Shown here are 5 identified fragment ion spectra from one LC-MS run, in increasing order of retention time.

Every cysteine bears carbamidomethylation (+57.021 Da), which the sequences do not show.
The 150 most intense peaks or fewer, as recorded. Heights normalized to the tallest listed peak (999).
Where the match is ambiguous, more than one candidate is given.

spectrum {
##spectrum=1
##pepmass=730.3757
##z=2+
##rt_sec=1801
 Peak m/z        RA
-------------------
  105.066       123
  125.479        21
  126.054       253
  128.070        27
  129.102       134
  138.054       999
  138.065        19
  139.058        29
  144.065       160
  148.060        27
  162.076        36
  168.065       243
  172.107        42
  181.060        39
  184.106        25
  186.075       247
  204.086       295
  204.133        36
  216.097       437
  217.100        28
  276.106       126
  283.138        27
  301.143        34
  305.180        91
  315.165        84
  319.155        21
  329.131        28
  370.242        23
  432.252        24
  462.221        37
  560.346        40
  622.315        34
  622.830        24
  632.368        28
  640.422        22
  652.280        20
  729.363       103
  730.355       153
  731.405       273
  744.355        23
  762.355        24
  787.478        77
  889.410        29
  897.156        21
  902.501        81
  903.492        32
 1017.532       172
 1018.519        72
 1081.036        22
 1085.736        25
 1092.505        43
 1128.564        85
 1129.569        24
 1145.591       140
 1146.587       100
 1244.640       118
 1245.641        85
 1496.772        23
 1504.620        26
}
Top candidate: SQVQDDQVRVTGK
Assignment confidence: 0.99
Interpreted peaks: 204.133 y(2), 305.180 y(3), 560.346 y(5), 787.478 y(7), 902.501 y(8), 1017.532 y(9), 1145.591 y(10), 1244.640 y(11), 622.830 y(11)^2, 216.097 b(2), 315.165 b(3), 129.102 y(1)-H2O, 1128.564 y(10)-NH3, 217.100 b(2) M+1, 1129.569 y(10)-NH3 M+1, 1146.587 y(10) M+1, 1245.641 y(11) M+1

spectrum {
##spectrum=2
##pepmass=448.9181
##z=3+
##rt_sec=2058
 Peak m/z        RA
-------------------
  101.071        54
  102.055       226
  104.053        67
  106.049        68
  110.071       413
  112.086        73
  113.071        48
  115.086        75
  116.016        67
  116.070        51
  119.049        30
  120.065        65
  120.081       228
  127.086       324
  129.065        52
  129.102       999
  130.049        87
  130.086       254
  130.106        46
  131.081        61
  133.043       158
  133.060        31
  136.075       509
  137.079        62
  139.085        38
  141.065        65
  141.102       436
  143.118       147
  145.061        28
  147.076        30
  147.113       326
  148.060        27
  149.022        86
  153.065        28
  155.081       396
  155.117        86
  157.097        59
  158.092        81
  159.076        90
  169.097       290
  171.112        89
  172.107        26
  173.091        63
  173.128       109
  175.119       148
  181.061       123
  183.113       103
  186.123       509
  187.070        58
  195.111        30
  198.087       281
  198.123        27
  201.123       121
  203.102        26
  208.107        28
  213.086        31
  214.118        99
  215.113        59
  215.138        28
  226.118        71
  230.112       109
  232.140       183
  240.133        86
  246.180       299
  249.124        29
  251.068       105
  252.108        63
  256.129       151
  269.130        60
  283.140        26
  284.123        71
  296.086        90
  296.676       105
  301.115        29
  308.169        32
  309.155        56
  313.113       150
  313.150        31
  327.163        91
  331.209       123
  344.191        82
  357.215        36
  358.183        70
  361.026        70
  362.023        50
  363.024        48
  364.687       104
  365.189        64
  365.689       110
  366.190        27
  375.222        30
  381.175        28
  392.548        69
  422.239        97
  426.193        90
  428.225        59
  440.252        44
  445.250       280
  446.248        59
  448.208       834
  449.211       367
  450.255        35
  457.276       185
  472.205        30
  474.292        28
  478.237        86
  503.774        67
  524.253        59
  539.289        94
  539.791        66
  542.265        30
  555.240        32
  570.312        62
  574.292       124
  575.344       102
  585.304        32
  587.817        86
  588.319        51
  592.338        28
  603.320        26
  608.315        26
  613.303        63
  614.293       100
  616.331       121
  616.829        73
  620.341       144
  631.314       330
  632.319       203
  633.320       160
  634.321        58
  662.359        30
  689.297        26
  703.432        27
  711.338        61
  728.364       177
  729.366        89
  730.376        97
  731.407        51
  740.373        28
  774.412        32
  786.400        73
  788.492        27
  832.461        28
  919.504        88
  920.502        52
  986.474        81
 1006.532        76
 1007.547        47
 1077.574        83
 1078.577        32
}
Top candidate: LGPASSEKTVEVK
Assignment confidence: 0.90
Interpreted peaks: 147.113 y(1), 246.180 y(2), 375.222 y(3), 474.292 y(4), 575.344 y(5), 703.432 y(6), 832.461 y(7), 919.504 y(8), 1006.532 y(9), 503.774 y(9)^2, 1077.574 y(10), 539.289 y(10)^2, 587.817 y(11)^2, 616.331 y(12)^2, 171.112 b(2), 129.102 y(1)-H2O, 130.086 y(1)-NH3, 357.215 y(3)-H2O, 143.118 a(2), 102.055 Imm-E, 130.106 y(1)-H2O M+1, 539.791 y(10)^2 M+1, 588.319 y(11)^2 M+1, 616.829 y(12)^2 M+1, 920.502 y(8) M+1, 1078.577 y(10) M+1

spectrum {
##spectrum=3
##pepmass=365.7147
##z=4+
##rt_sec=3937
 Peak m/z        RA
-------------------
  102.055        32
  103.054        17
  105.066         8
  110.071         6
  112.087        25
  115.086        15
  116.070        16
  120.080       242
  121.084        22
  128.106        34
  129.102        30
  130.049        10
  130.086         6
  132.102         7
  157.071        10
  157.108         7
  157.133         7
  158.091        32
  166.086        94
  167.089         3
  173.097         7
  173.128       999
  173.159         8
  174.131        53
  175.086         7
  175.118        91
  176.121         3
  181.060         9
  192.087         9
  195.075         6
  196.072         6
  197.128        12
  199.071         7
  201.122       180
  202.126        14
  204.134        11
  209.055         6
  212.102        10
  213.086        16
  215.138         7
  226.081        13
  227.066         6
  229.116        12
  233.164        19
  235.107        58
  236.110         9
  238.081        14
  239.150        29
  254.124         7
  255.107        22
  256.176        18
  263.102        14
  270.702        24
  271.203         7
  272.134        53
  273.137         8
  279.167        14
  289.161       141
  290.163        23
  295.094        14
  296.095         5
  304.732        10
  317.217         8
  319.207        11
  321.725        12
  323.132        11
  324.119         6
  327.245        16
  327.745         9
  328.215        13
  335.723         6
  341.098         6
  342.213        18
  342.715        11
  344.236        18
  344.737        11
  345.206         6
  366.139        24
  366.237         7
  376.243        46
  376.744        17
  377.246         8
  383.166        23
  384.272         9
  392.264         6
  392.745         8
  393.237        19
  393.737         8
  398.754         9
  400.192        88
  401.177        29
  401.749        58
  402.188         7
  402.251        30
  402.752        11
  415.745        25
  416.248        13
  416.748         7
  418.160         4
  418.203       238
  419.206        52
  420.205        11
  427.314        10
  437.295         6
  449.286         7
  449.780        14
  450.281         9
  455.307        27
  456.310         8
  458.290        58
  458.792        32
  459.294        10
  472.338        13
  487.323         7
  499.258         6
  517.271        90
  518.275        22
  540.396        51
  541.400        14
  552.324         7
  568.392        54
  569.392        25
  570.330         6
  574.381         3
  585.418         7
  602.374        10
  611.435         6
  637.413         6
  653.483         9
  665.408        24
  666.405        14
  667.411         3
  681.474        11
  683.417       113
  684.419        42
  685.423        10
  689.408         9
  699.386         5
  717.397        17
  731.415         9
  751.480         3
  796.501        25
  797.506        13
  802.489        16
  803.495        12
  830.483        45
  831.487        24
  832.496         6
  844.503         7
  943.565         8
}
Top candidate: VRKAIDFLVENR
Assignment confidence: 0.99
Interpreted peaks: 175.118 y(1), 289.161 y(2), 418.203 y(3), 517.271 y(4), 256.176 b(2), 384.272 b(3), 455.307 b(4), 568.392 b(5), 683.417 b(6), 342.213 b(6)^2, 830.483 b(7), 415.745 b(7)^2, 943.565 b(8), 157.108 y(1)-H2O, 158.091 y(1)-NH3, 272.134 y(2)-NH3, 400.192 y(3)-H2O, 401.177 y(3)-NH3, 499.258 y(4)-H2O, 239.150 b(2)-NH3, 120.080 b(2)-NH3^2, 437.295 b(4)-H2O, 665.408 b(6)-H2O, 427.314 a(4), 540.396 a(5), 802.489 a(7), 102.055 Imm-E, 112.087 Imm-R-NH3, 176.121 y(1) M+1, 273.137 y(2)-NH3 M+1, 290.163 y(2) M+1, 342.715 b(6)^2 M+1, 416.248 b(7)^2 M+1, 416.748 b(7)^2 M+2, 419.206 y(3) M+1, 420.205 y(3) M+2, 456.310 b(4) M+1, 518.275 y(4) M+1, 541.400 a(5) M+1, 569.392 b(5) M+1, 666.405 b(6)-H2O M+1, 667.411 b(6)-H2O M+2, 684.419 b(6) M+1, 685.423 b(6) M+2, 803.495 a(7) M+1, 831.487 b(7) M+1, 832.496 b(7) M+2

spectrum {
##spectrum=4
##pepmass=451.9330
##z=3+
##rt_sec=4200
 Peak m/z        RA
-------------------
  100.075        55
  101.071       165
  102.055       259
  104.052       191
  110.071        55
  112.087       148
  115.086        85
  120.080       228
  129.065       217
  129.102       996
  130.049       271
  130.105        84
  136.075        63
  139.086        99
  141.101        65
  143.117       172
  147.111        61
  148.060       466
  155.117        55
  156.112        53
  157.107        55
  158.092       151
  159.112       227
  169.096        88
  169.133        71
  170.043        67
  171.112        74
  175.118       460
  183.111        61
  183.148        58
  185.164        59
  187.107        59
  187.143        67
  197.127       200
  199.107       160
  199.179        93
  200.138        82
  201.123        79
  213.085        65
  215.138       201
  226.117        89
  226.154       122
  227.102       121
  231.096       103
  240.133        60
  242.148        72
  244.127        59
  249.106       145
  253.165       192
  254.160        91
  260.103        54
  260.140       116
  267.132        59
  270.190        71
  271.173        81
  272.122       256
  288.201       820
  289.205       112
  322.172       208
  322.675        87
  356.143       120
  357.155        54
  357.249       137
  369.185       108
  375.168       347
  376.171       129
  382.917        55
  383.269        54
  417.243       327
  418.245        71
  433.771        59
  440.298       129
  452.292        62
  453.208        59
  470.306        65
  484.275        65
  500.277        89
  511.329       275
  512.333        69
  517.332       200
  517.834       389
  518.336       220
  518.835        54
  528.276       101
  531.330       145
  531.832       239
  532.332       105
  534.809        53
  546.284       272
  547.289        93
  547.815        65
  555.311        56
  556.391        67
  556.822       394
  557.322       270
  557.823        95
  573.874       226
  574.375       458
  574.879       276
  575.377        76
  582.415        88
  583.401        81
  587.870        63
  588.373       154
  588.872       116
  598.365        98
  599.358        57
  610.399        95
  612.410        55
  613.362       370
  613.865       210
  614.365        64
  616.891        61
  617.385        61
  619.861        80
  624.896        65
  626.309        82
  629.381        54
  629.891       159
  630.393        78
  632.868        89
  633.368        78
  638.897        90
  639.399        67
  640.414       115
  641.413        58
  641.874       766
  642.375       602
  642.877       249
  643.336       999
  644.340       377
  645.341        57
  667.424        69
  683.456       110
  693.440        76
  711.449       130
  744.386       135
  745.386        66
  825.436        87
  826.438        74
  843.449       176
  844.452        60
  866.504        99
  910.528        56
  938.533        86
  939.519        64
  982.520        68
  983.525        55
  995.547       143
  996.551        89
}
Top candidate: AGLIRVTPEELR
Assignment confidence: 0.99
Interpreted peaks: 175.118 y(1), 288.201 y(2), 417.243 y(3), 546.284 y(4), 643.336 y(5), 322.172 y(5)^2, 744.386 y(6), 843.449 y(7), 500.277 y(8)^2, 556.822 y(9)^2, 613.362 y(10)^2, 641.874 y(11)^2, 129.065 b(2), 242.148 b(3), 511.329 b(5), 610.399 b(6), 711.449 b(7), 157.107 y(1)-H2O, 158.092 y(1)-NH3, 270.190 y(2)-H2O, 271.173 y(2)-NH3, 528.276 y(4)-H2O, 626.309 y(5)-NH3, 825.436 y(7)-H2O, 982.520 y(8)-NH3, 547.815 y(9)-H2O^2, 632.868 y(11)-H2O^2, 693.440 b(7)-H2O, 101.071 a(2), 683.456 a(7), 356.143 int(PEE), 440.298 int(GLIR), 470.306 int(IRVT), 102.055 Imm-E, 112.087 Imm-R-NH3, 289.205 y(2) M+1, 322.675 y(5)^2 M+1, 418.245 y(3) M+1, 512.333 b(5) M+1, 547.289 y(4) M+1, 557.322 y(9)^2 M+1, 557.823 y(9)^2 M+2, 613.865 y(10)^2 M+1, 614.365 y(10)^2 M+2, 633.368 y(11)-H2O^2 M+1, 642.375 y(11)^2 M+1, 642.877 y(11)^2 M+2, 644.340 y(5) M+1, 645.341 y(5) M+2, 745.386 y(6) M+1, 826.438 y(7)-H2O M+1, 844.452 y(7) M+1, 983.525 y(8)-NH3 M+1

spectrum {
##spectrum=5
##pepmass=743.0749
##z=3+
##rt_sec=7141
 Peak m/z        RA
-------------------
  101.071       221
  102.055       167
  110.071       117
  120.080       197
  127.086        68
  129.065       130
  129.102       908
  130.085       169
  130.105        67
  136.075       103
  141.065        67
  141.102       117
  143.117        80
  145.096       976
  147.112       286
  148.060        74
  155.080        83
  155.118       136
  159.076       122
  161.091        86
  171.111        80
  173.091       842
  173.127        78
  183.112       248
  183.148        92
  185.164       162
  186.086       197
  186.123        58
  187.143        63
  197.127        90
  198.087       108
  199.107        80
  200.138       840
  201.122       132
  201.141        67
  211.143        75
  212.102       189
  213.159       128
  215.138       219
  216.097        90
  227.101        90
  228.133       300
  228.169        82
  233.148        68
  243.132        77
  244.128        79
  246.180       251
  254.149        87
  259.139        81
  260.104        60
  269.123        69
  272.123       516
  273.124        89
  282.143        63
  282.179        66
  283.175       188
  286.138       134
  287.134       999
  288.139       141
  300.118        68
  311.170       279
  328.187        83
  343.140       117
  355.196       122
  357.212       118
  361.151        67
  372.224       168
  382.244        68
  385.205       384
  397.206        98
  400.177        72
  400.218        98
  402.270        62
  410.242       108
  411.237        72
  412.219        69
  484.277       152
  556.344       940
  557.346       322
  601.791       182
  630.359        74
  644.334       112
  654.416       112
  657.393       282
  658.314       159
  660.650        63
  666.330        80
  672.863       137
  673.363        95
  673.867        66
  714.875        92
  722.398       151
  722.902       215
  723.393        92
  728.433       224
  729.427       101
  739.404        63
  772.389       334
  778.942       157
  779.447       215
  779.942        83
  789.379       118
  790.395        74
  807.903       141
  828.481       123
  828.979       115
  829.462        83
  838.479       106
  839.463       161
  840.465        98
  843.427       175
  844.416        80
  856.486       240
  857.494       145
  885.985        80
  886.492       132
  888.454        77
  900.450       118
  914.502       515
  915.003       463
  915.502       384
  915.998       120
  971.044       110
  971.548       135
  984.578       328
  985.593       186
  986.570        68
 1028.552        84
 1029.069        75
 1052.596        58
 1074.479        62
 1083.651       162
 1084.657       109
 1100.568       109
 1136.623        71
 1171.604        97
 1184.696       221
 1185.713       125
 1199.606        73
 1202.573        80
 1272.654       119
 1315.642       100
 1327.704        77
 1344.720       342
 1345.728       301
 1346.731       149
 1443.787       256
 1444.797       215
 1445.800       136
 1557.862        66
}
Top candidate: TANIGDVIVCTVKQATPGGVVK
Assignment confidence: 0.99
Interpreted peaks: 147.112 y(1), 246.180 y(2), 173.127 y(3)^2, 402.270 y(4), 556.344 y(6), 657.393 y(7), 728.433 y(8), 856.486 y(9), 984.578 y(10), 1083.651 y(11), 1184.696 y(12), 1344.720 y(13), 672.863 y(13)^2, 1443.787 y(14), 722.398 y(14)^2, 778.942 y(15)^2, 828.481 y(16)^2, 885.985 y(17)^2, 914.502 y(18)^2, 971.044 y(19)^2, 173.091 b(2), 287.134 b(3), 400.218 b(4), 129.102 y(1)-H2O, 130.085 y(1)-NH3, 228.169 y(2)-H2O, 838.479 y(9)-H2O, 839.463 y(9)-NH3, 484.277 y(10)-NH3^2, 1327.704 y(13)-NH3, 155.080 b(2)-H2O, 269.123 b(3)-H2O, 145.096 a(2), 259.139 a(3), 372.224 a(4), 143.117 int(IG-CO), 171.111 int(IG), 183.112 int(TV-H2O), 185.164 int(VI-CO), 186.086 int(AN), 199.107 int(TP), 200.138 int(NI-CO), 201.122 int(TV), 212.102 int(PGG), 213.159 int(VI), 228.133 int(NI), 260.104 int(VC), 272.123 int(GDV), 286.138 int(IGD), 311.170 int(PGGV), 328.187 int(DVI), 343.140 int(VCT-H2O), 361.151 int(VCT), 385.205 int(IGDV), 101.071 Imm-Q, 130.105 y(1)-H2O M+1, 201.141 int(NI-CO) M+1, 273.124 int(GDV) M+1, 288.139 b(3) M+1, 557.346 y(6) M+1, 673.363 y(13)^2 M+1, 673.867 y(13)^2 M+2, 722.902 y(14)^2 M+1, 779.447 y(15)^2 M+1, 779.942 y(15)^2 M+2, 828.979 y(16)^2 M+1, 840.465 y(9)-NH3 M+1, 857.494 y(9) M+1, 886.492 y(17)^2 M+1, 915.003 y(18)^2 M+1, 915.502 y(18)^2 M+2, 915.998 y(18)^2 M+3, 971.548 y(19)^2 M+1, 1084.657 y(11) M+1, 1345.728 y(13) M+1, 1346.731 y(13) M+2, 1444.797 y(14) M+1, 1445.800 y(14) M+2

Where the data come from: Source organism: Bacillus subtilis subsp. subtilis str. 168. It compares small protein enrichment on small-pore solid phase material, alternative proteases to trypsin (Lys-C, Arg-C, chymotrypsin) and a proteogenomic search database, and applies the protocol to cells grown under 14 conditions. Sample details: strain: 168 trp+; material: cells (intracellular proteins); extract: Lys-C digest; method: Q Exactive, HCD. Enzyme used for proteolysis: trypsin. Fragmentation was carried out by HCD.